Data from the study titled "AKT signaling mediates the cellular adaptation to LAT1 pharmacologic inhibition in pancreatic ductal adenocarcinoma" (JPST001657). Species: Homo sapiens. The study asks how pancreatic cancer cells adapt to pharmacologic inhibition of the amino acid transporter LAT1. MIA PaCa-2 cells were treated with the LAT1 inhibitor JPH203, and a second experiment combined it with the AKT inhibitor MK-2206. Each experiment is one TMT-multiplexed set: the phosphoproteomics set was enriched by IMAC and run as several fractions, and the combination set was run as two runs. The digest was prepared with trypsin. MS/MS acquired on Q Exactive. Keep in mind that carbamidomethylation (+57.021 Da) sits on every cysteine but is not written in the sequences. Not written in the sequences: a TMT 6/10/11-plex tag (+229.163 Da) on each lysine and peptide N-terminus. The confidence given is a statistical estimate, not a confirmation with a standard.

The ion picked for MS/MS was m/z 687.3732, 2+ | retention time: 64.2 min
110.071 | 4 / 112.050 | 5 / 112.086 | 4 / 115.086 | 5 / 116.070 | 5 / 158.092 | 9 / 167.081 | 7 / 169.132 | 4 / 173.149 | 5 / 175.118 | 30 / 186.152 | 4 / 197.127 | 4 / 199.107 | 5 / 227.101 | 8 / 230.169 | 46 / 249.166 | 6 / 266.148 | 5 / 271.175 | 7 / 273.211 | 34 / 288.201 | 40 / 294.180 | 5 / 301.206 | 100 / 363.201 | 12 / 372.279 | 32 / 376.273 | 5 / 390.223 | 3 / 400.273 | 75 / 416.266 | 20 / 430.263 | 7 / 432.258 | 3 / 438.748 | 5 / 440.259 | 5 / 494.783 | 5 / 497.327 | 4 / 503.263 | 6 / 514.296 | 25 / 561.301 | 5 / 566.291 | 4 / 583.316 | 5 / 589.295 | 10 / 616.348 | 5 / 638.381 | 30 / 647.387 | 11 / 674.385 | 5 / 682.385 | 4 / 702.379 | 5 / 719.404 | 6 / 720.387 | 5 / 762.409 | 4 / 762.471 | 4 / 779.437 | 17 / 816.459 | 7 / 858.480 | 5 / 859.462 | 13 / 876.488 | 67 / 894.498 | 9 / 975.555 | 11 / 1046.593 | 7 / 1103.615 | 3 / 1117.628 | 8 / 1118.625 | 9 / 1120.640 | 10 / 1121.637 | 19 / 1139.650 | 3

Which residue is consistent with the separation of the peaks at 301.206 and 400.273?
Observed difference: 99.067. Matching residue: valine (V). Residue mass: 99.068.

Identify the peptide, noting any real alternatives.
AVPPVS(+79.97)PELR (99%)

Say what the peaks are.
[(301.206, "b1"), (400.273, "b2"), (876.488, "y8-H3PO4"), (230.169, "whole tag"), (288.201, "y2"), (273.211, "a1"), (372.279, "a2"), (175.118, "y1"), (638.381, "p-H3PO4^2+"), (514.296, "y4"), (779.437, "y7-H3PO4"), (975.555, "y9-H3PO4"), (158.092, "y1-NH3"), (227.101, "int(PE)"), (271.175, "y2-NH3"), (199.107, "int(PE-CO)"), (583.316, "y5-H3PO4"), (294.180, "int(VPP)"), (438.748, "y8-H3PO4^2+"), (497.327, "b3"), (169.132, "int(VP-CO)"), (112.086, "R-NH3 immonium"), (197.127, "int(VP)"), (682.385, "y6-H3PO4"), (762.471, "b6-H3PO4"), (390.223, "y7-H3PO4^2+")]

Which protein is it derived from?
Chromosome alignment-maintaining phosphoprotein 1 (CHAMP1, Q96JM3), residues 411 to 420.

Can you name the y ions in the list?
y1, y2 and y4.

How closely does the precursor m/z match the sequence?
Calculation gives m/z 687.3732, hence an error of 0.0 ppm.

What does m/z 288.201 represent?
Peak m/z 288.201 -> y2: the last 2 residues (LR), charge 1+.